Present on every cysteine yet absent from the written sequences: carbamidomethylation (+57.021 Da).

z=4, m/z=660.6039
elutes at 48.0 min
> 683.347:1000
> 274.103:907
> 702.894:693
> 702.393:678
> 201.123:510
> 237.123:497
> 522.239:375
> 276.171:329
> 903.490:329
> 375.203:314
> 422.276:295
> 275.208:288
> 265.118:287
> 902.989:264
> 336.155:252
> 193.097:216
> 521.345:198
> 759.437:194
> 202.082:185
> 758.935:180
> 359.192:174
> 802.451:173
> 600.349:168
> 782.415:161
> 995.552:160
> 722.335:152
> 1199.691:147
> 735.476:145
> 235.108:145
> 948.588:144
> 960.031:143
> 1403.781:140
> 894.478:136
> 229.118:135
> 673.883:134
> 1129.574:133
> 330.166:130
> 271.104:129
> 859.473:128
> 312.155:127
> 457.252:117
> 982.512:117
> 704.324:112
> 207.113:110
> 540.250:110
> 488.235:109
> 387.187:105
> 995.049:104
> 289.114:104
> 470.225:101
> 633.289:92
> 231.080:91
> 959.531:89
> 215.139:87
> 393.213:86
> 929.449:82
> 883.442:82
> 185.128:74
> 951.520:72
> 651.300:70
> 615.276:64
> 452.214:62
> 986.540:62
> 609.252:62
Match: SADITYALSNSLGFGGHNVTIVFKK, very high, 99%
Modifications: none | Elemental formula: C120H187N31O36 | Mass error: +4.2 ppm | Share of listed intensity explained: 60% | Bond coverage: 17 of 24 | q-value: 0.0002 | Taxon: Acetivibrio thermocellus | Observed mass: 2638.386 Da
Fragment annotation: int SNS-H2O (271.10), b3+ (274.10), y2+ (275.21), int SNS (289.11), int DIT-H2O (312.16), int DIT (330.17), int TYA (336.16), a4+ (359.19), int LGFG (375.20), b4+ (387.19), y3+ (422.28), b5-H2O+ (470.23), b5+ (488.24), y4+ (521.35), y11++ (600.35), b6-H2O+ (633.29), b6+ (651.30), y12++ (673.88), y13++ (702.39), y13++ M+1 (702.89), b7-H2O+ (704.32), b7+ (722.34), y6+ (735.48), y14++ (758.94), y14++ M+1 (759.44), y15++ (802.45), y16++ (859.47), y17-NH3++ (894.48), y17++ (902.99), y17++ M+1 (903.49), y8+ (948.59), y18++ (959.53), y18++ M+1 (960.03), y19-NH3++ (986.54), y19++ (995.05), y19++ M+1 (995.55), y11+ (1199.69), y13+ (1403.78)

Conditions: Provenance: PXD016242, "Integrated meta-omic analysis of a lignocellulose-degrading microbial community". Recorded for this sample: organism: SEM1b microbial consortium (Ruminiclostridium thermocellum, Coprothermobacter proteolyticus, Methanothermobacter thermautotrophicus and others); material: cells from culture; medium: spruce cellulose medium; time: 23 h. Digestion was done with trypsin. The mass spectrometer used was Q Exactive, with HCD as the fragmentation method.